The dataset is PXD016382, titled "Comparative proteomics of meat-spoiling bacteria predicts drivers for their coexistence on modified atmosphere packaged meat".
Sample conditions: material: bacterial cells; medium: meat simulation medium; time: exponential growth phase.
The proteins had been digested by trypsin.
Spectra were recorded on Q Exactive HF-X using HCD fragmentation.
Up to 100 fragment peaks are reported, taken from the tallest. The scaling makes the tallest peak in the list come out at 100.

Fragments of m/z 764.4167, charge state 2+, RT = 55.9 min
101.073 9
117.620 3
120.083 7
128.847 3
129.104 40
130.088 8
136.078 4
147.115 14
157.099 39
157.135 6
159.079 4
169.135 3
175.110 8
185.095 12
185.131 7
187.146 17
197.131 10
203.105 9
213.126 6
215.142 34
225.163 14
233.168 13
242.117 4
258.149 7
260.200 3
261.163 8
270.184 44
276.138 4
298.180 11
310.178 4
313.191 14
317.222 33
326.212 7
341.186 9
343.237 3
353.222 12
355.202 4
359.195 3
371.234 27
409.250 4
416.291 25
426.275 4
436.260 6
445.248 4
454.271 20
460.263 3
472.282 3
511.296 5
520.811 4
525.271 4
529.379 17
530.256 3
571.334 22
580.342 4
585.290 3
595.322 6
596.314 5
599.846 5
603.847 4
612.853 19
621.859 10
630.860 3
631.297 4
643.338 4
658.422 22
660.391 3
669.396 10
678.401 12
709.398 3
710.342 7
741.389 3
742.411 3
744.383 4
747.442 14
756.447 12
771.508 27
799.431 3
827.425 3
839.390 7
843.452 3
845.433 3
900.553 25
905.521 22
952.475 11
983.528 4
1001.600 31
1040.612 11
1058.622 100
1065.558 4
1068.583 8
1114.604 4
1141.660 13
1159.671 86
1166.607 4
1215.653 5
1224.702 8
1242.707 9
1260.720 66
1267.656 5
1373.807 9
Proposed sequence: IFTTLLEN[+0.9840]GDIYK 0.90
Molecular formula: C71H110N14O23; Matched intensity: 11%; Bond coverage: 8 of 12; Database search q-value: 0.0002; Neutral mass: 1526.819 Da; Residues the ladder does not order: I1-F2, N8-I11
Peak assignments:
147.115  y1
310.178  y2
710.342  y6
839.390  y7
952.475  y8
1065.558  y9
1166.607  y10
1267.656  y11
261.163  b2
129.104  y1-H2O
130.088  y1-NH3
445.248  b4-H2O
233.168  a2
120.083  Imm-F
136.078  Imm-Y